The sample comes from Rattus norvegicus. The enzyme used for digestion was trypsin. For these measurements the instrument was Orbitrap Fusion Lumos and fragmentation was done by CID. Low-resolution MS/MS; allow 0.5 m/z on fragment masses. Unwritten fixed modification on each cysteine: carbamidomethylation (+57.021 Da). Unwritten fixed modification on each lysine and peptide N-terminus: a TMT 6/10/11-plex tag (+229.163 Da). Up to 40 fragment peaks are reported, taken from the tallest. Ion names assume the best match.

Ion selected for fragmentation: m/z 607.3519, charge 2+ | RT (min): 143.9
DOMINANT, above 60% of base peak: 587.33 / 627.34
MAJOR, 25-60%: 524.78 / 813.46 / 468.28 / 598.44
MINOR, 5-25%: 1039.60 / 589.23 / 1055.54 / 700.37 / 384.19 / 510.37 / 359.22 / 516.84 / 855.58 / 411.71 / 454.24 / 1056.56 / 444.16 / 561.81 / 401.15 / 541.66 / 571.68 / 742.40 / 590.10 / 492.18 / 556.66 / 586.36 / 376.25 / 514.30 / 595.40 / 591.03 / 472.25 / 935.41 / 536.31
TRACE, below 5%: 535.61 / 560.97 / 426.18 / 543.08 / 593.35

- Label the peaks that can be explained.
  y3 401.15; y4 514.30; y5 627.34; y6 742.40; y7 855.58; b1 359.22; b2 472.25; b3 587.33; b4 700.37; b5 813.46; b7 1039.60; y3-NH3 384.19; b2-H2O 454.24; precursor-H2O++ 598.44

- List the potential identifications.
  EIDILPER
Match confidence: 99%